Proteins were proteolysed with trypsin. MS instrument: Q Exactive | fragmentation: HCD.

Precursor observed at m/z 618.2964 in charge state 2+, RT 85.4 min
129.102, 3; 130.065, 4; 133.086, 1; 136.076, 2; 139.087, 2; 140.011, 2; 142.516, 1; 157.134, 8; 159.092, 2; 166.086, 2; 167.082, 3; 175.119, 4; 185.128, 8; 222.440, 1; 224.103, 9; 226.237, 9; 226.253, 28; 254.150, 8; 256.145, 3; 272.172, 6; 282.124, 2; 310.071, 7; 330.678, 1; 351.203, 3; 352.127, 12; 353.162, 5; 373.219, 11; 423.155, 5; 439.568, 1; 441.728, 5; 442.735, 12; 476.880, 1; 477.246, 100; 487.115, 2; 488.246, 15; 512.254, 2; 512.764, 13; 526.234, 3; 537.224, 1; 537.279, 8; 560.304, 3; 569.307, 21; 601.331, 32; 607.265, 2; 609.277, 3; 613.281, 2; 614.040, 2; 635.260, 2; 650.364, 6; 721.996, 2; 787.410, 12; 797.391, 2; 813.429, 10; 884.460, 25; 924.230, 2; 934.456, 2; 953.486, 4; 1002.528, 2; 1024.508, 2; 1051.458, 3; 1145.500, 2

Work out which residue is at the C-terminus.
It is arginine (R).

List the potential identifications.
1. LAS(ph)PWLDTPR, 99%

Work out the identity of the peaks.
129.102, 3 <?>; 130.065, 4 <?>; 133.086, 1 <?>; 136.076, 2 <?>; 139.087, 2 <?>; 140.011, 2 <?>; 142.516, 1 <?>; 157.134, 8 <a2>; 159.092, 2 <Imm-W>; 166.086, 2 <?>; 167.082, 3 <?>; 175.119, 4 <y1>; 185.128, 8 <b2>; 222.440, 1 <?>; 224.103, 9 <?>; 226.237, 9 <?>; 226.253, 28 <?>; 254.150, 8 <b3-H3PO4>; 256.145, 3 <?>; 272.172, 6 <y2>; 282.124, 2 <?>; 310.071, 7 <?>; 330.678, 1 <?>; 351.203, 3 <b4-H3PO4>; 352.127, 12 <b3>; 353.162, 5 <?>; 373.219, 11 <y3>; 423.155, 5 <?>; 439.568, 1 <?>; 441.728, 5 <?>; 442.735, 12 <y7 2+>; 476.880, 1 <?>; 477.246, 100 <y8-H3PO4 2+>; 487.115, 2 <?>; 488.246, 15 <y4>; 512.254, 2 <internal PWLD>; 512.764, 13 <y9-H3PO4 2+>; 526.234, 3 <y8 2+>; 537.224, 1 <?>; 537.279, 8 <b5-H3PO4>; 560.304, 3 <?>; 569.307, 21 <precursor-H3PO4 2+>; 601.331, 32 <y5>; 607.265, 2 <a5>; 609.277, 3 <?>; 613.281, 2 <?>; 614.040, 2 <?>; 635.260, 2 <b5>; 650.364, 6 <b6-H3PO4>; 721.996, 2 <?>; 787.410, 12 <y6>; 797.391, 2 <?>; 813.429, 10 <?>; 884.460, 25 <y7>; 924.230, 2 <?>; 934.456, 2 <?>; 953.486, 4 <y8-H3PO4>; 1002.528, 2 <?>; 1024.508, 2 <?>; 1051.458, 3 <y8>; 1145.500, 2 <?>

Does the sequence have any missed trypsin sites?
It has none.

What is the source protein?
Pre-mRNA-splicing factor ATP-dependent RNA helicase DEAH7 (CUV, F4K2E9), residues 244 to 253; number of other genes with the same peptide: 3.